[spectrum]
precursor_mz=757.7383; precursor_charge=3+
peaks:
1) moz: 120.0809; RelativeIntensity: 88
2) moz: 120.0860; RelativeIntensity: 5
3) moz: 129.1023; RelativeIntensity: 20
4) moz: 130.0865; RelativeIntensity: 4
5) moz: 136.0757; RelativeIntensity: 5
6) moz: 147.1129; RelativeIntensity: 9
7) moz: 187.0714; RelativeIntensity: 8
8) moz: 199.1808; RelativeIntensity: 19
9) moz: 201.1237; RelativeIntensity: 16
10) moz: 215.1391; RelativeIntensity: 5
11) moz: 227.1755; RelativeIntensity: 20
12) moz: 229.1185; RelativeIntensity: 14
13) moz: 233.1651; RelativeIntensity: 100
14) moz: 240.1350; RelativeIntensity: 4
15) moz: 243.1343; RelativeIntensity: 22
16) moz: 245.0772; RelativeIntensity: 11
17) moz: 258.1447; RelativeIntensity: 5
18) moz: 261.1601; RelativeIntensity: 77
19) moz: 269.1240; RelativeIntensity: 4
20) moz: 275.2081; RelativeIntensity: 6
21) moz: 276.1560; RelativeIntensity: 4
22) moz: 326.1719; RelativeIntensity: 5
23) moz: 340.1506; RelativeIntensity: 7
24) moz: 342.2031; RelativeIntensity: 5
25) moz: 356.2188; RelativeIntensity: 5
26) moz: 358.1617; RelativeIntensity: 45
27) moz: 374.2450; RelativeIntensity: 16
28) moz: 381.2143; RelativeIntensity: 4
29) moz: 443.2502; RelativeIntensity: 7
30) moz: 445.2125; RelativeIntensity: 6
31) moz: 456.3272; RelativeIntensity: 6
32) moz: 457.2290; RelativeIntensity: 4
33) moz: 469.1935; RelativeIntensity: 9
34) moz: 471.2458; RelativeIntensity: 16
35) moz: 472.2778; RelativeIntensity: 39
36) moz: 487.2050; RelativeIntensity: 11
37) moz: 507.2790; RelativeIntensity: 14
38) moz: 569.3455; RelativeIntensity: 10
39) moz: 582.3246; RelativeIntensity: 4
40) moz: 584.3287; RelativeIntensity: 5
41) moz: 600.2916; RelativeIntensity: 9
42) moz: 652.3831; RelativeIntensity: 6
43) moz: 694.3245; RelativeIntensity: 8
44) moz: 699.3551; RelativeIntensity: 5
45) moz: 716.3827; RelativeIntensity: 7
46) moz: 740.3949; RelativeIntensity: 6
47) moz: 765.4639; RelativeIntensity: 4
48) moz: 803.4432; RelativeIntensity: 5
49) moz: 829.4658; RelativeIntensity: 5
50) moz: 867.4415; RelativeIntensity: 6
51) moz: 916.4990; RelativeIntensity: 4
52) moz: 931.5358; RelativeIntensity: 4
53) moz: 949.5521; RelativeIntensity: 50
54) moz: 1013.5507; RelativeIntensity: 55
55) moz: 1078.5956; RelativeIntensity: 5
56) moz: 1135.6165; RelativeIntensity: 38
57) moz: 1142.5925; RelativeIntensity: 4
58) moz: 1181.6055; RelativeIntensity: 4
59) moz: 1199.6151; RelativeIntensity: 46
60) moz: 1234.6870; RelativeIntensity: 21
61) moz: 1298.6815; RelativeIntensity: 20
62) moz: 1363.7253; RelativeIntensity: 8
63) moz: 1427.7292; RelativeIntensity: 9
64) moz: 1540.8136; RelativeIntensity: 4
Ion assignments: y1 (147.1129); y2 (275.2081); y4 (569.3455); y5 (716.3827); y6 (829.4658); y7 (916.4990); y8 (1013.5507); y8^2 (507.2790); y9 (1142.5925); y10 (1199.6151); y11 (1298.6815); y12 (1427.7292); y13 (1540.8136); b2 (261.1601); b3 (374.2450); y1-H2O (129.1023); y1-NH3 (130.0865); y5-CH4SO (652.3831); y5-NH3 (699.3551); y6-CH4SO (765.4639); y8-CH4SO (949.5521); y9-CH4SO (1078.5956); y10-CH4SO (1135.6165); y10-H2O (1181.6055); y11-CH4SO (1234.6870); y12-CH4SO (1363.7253); a2 (233.1651); int(GE) (187.0714); int(LL-CO) (199.1808); int(SL) (201.1237); int(LE-CO) (215.1391); int(LL) (227.1755); int(DL) (229.1185); int(LE) (243.1343); int(ED) (245.0772); int(LED-H2O) (340.1506); int(LEV) (342.2031); int(LLE) (356.2188); int(LED) (358.1617); int(PSLM[+15.9949]) (445.2125); int(DLEV) (457.2290); int(LLED) (471.2458); int(EDLE) (487.2050); immonium F (120.0809)
First choice: FLLLEDLEVGEPSLM[+15.9949]FFKK (confidence 0.99)
Explained intensity: 86%; Bond coverage: 14 of 18; Measured neutral mass: 2270.193 Da

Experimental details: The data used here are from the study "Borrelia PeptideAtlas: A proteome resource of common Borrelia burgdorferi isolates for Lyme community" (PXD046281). Sample: Borreliella burgdorferi. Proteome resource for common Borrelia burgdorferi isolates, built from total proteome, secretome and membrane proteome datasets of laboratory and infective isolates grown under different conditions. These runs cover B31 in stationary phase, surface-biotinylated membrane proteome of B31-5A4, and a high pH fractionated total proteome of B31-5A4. The sample: run type: fraction series; strain: B31-5A4; extract: total proteome, high pH reversed-phase fractionation; fraction: fraction 10.